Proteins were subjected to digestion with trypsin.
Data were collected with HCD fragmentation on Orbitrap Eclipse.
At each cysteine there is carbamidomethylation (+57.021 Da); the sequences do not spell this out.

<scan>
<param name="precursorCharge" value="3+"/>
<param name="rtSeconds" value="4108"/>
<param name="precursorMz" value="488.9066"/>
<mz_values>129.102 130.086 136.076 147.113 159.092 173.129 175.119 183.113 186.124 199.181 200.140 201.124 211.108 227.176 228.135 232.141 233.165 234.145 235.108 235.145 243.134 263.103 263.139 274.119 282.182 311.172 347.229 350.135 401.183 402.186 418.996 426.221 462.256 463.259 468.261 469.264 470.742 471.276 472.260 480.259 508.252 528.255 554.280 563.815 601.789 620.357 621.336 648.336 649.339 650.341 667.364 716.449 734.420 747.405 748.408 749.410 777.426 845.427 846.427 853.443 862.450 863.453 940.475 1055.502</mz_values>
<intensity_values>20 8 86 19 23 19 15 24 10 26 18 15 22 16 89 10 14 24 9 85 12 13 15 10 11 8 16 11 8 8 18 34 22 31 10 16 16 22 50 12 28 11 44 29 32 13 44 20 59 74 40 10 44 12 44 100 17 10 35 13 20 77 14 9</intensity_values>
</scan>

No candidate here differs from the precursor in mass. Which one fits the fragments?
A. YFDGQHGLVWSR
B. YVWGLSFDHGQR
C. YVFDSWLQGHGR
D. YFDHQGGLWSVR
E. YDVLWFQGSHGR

Answer: C (YVFDSWLQGHGR). b and y ions that find a matching peak: 1 for A, 3 for B, 12 for C, 1 for D and 2 for E.

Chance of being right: 99%
Fragment assignments: 175.119 is y1, 232.141 is y2, 426.221 is y4, 554.280 is y5, 667.364 is y6, 853.443 is y7, 940.475 is y8, 470.742 is y8 2+, 1055.502 is y9, 528.255 is y9 2+, 601.789 is y10 2+, 263.139 is b2, 650.341 is y6-NH3, 235.145 is a2, 350.135 is int. FDS, 136.076 is imm. Y, 159.092 is imm. W
Further peaks fit a co-eluting peptide: LNVWDLSK, 2+, precursor 487.77. Ions: 147.113 is y1, 228.135 is b2, 234.145 is y2, 347.229 is y3, 462.256 is y4, 648.336 is y5, 747.405 is y6